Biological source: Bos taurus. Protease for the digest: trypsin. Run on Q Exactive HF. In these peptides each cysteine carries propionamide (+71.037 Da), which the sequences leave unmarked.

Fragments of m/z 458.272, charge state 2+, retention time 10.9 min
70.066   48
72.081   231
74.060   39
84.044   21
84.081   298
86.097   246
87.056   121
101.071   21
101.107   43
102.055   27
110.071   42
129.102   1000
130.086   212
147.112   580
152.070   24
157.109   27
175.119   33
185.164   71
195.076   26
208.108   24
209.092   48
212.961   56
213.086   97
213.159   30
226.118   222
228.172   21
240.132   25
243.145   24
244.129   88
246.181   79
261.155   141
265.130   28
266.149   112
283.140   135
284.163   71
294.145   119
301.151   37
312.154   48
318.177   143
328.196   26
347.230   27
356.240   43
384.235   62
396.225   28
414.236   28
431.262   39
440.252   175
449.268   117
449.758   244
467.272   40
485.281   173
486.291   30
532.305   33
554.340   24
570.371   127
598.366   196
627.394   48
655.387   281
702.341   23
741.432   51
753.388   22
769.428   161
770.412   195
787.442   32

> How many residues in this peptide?
Its length is 9 residues.

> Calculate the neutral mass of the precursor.
Evaluating 2 × (m/z − 1.00728) gives 914.529 Da.

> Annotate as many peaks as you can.
147.11 (y1) | 261.16 (y2) | 318.18 (y3) | 431.26 (y4) | 532.31 (y5) | 384.24 (b4) | 485.28 (b5) | 243.15 (b5 2+) | 598.37 (b6) | 655.39 (b7) | 328.20 (b7 2+) | 769.43 (b8) | 129.10 (y1-H2O) | 130.09 (y1-NH3) | 244.13 (y2-NH3) | 301.15 (y3-NH3) | 414.24 (y4-NH3) | 467.27 (b5-H2O) | 356.24 (a4) | 570.37 (a6) | 627.39 (a7) | 741.43 (a8) | 449.27 (precursor-H2O 2+) | 449.76 (precursor-NH3 2+) | 72.08 (immonium V) | 74.06 (immonium T) | 84.08 (immonium K-NH3) | 86.10 (immonium L/I) | 87.06 (immonium N) | 101.11 (immonium K)

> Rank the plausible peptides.
RAGVTLGNK
P(correct): 99%